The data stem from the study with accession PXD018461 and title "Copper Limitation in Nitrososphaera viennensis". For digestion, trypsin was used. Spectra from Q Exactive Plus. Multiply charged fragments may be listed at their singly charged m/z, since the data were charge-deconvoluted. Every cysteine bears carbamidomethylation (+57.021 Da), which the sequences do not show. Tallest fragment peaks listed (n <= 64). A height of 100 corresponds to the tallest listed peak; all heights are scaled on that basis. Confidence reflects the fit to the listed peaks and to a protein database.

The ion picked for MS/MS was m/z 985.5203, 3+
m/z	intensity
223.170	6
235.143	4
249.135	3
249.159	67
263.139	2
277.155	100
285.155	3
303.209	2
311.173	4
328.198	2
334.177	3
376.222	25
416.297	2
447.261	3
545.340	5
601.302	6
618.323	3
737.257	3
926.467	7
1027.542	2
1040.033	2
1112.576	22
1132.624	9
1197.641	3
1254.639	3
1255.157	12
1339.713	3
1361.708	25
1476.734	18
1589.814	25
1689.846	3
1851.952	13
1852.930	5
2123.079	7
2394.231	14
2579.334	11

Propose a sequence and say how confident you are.
- IYVANGITATVYVIDGGDTGSKVDEIRK, 0.99

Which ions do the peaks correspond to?
int YV-CO = 235.14, a2 = 249.16, int YV = 263.14, b2 = 277.16, int VAN = 285.16, y2 = 303.21, int YVA = 334.18, b3 = 376.22, y3 = 416.30, b4 = 447.26, y4 = 545.34, b6-NH3 = 601.30, b6 = 618.32, y17^2+ = 926.47, y21^2+ = 1112.58, y10 = 1132.62, y23^2+ = 1197.64, y24^2+ = 1254.64, y26^2+ = 1339.71, y13 = 1361.71, y14 = 1476.73, y15 = 1589.81, y17 = 1851.95, y20 = 2123.08, y23 = 2394.23, y25 = 2579.33

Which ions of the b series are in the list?
b2, b3, b4 and b6.

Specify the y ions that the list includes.
y2, y3, y4, y10, y13, y14, y15, y17, y20, y21, y23, y24, y25 and y26.